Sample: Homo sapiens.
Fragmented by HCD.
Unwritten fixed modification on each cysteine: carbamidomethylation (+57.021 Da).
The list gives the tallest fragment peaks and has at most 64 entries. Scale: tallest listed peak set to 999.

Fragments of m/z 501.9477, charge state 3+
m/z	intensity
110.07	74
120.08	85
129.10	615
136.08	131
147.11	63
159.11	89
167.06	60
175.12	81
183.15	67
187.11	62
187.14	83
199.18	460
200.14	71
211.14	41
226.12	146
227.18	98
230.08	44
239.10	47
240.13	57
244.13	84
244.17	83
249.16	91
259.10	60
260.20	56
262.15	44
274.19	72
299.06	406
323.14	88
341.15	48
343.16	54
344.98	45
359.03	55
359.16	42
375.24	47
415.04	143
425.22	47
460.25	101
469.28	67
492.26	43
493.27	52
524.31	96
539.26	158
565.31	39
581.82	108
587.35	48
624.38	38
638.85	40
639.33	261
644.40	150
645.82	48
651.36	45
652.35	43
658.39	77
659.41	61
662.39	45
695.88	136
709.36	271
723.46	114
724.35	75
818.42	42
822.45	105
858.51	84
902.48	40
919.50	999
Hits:
#1 IIDDKPIGLNYSR | very strong
Modified residues: none | Monoisotopic mass: 1502.8093 Da | Precursor error: +8.0 ppm | Explained intensity: 47% | Source protein: Cytochrome P450 7B1 (CYP7B1, O75881) | Protein positions: 474-486 | Species: Homo sapiens
Assigned peaks:
| m/z | ion |
|---|---|
| 175.12 | y1 |
| 262.15 | y2 |
| 425.22 | y3 |
| 539.26 | y4 |
| 652.35 | y5 |
| 709.36 | y6 |
| 822.45 | y7 |
| 919.50 | y8 |
| 460.25 | y8++ |
| 524.31 | y9++ |
| 581.82 | y10++ |
| 639.33 | y11++ |
| 695.88 | y12++ |
| 227.18 | b2 |
| 902.48 | y8-NH3 |
| 199.18 | a2 |
| 183.15 | internal PI-CO |
| 211.14 | internal PI |
| 244.13 | internal DK |
| 359.16 | internal DDK |
| 136.08 | immonium Y |